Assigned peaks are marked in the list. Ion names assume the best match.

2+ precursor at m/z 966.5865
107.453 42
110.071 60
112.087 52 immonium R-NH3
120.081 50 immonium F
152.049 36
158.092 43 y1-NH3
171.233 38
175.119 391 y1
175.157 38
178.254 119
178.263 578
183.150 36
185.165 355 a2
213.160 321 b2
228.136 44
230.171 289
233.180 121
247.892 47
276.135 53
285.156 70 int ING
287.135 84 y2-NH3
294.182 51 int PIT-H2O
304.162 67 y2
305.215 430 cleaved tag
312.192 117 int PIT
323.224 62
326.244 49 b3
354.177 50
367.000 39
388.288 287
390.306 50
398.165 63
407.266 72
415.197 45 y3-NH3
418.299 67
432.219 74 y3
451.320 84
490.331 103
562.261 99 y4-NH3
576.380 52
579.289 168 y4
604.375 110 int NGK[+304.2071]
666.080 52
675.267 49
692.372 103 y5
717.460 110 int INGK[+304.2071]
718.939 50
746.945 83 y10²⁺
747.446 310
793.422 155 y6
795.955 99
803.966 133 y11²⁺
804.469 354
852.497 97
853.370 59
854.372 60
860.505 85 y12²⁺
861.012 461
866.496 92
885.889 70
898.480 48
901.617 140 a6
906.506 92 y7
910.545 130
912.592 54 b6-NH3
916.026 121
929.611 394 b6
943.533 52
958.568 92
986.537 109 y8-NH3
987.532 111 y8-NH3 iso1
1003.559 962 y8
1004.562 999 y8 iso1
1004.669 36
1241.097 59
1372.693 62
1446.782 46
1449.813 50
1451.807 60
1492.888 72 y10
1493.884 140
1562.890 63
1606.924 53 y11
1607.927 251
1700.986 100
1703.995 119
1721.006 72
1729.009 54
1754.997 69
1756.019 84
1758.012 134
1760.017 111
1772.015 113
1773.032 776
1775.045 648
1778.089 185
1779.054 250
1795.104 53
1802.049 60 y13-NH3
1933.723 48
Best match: LVINGK[+304.2071]PITIFQER (very strong, 99%)
Modified residues: a TMTpro tag on K6
Chemical formula: C83[13C]7H151N21[15N]2O23
Monoisotopic mass: 1931.1529 Da
Precursor mass error: +2.9 ppm
Bonds covered: 11 of 13
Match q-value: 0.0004
Order not shown by the fragments: L1-V2, G5-K6

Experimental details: The sample analysed here came from Mus musculus. Digestion protease: trypsin. The peptide ions were fragmented by HCD; the mass spectrometer was Orbitrap Fusion Lumos.